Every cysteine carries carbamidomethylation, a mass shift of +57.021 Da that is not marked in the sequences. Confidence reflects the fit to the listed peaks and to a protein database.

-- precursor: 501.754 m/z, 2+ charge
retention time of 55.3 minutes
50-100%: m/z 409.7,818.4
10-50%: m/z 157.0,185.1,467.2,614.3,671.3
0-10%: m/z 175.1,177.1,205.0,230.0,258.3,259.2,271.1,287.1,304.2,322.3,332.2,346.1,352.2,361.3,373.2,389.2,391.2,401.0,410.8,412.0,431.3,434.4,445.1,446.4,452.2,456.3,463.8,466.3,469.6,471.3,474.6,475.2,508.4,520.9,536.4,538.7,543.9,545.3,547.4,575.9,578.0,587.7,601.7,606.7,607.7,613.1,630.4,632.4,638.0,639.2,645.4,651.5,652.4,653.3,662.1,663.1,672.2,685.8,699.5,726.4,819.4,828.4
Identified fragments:
157.0,a2 or y1-H2O
185.1,b2
287.1,y2-NH3
332.2,b3
389.2,b4
409.7,y6²⁺
466.3,y7²⁺
467.2,y3
536.4,b5
614.3,y4
671.3,y5
672.2,y5+i
818.4,y6
819.4,y6+i
828.4,b7
Interpretation: AIFGFYER (confident, 99%)
Formula: C49H67N11O12
Monoisotopic mass: 1001.4971 Da
Backbone bonds with an ion: 6 of 7
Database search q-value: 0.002
Stretches of unproven order: Y6-E7

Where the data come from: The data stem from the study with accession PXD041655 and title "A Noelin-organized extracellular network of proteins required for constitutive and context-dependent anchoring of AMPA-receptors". The study's record names Mus musculus and Rattus norvegicus. Sample conditions: method: Orbitrap Elite, nanoLC-MS/MS, CID top-10, positive; genotype: wild type; treatment: affinity purification with anti-GluA1-4 antibody mix. Proteins were proteolysed with trypsin. For these spectra the fragmentation method was CID. The fragment scans are low resolution (about ±0.5 m/z).